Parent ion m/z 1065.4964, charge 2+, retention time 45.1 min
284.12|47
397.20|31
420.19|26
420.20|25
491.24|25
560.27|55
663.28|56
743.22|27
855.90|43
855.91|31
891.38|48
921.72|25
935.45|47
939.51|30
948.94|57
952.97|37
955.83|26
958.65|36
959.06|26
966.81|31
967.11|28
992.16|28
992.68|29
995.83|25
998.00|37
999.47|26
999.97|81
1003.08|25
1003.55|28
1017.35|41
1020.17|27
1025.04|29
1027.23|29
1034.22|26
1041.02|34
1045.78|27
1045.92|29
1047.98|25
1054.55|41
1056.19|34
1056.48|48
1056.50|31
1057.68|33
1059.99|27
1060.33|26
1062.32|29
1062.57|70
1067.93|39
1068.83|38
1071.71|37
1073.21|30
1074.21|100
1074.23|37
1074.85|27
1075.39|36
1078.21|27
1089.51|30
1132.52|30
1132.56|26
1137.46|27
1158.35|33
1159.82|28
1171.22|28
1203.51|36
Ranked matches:
1. DPAIYFKEQFLDGDAWTN, probability 0.90
Mods: none | Molecular formula: C99H136N22O31 | Calculated mass: 2128.9742 Da | Intensity explained: 18% | From protein: Calreticulin (Calr, P14211) | Residues: 18-35
Fragment annotation: 284.12 = b3 | 397.20 = b4 | 560.27 = b5 | 663.28 = y6 | 855.90 = b15^2 | 891.38 = y8 | 948.94 = b16^2 | 999.47 = b17^2 | 1056.48 = prec-18^2

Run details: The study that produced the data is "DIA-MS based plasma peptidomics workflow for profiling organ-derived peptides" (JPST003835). The sample under study is from Mus musculus. The sample: material: liver; extract: endogenous peptide extract. Protease treatment was omitted before the peptides were measured. The instrument was timsTOF HT.